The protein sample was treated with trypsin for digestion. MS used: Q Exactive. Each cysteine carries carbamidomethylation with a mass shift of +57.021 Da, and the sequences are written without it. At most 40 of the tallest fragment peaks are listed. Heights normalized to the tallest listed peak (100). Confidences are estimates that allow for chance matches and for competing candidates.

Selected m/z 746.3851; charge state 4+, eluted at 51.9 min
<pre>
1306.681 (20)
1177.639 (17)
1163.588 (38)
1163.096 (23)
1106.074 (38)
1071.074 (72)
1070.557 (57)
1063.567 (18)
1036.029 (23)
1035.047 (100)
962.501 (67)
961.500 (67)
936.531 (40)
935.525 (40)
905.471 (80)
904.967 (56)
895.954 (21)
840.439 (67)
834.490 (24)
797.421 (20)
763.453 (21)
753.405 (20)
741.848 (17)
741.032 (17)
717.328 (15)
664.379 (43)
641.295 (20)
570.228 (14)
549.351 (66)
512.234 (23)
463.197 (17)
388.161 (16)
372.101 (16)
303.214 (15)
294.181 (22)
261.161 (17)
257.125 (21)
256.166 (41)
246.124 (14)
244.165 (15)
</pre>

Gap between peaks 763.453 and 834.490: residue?
Here the gap is 71.037, a match for alanine (A) with its residue mass of 71.037.

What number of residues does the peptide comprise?
Its length is 27 residues.

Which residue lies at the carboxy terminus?
Residue: arginine (R).

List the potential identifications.
* ALAESWNAAFLESSAKENQTAVDVFKR (0.99)

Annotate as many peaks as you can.
1035.047 y18(2+); 905.471 y16(2+) isotope; 961.500 y17(2+); 840.439 y15(2+); 549.351 y4; 1070.557 y19(2+); 904.967 y16(2+); 664.379 y5; 256.166 b3; 936.531 y8 isotope; 935.525 y8; 1163.588 y21(2+) isotope; 1106.074 y20(2+); 834.490 y7; 1163.096 y21(2+); 763.453 y6; 257.125 internal NAA; 895.954 y16-H2O(2+); 753.405 y13(2+); 1306.681 y11; 1177.639 y10; 261.161 internal FL; 388.161 internal SWN; 303.214 y2

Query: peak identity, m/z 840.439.
The ion y15(2+) gives the peak at m/z 840.439; it corresponds to the last 15 residues (SSAKENQTAVDVFKR), charge 2+.

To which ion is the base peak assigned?
m/z 1035.047, ion y18(2+), the last 18 residues (FLESSAKENQTAVDVFKR), charge 2+.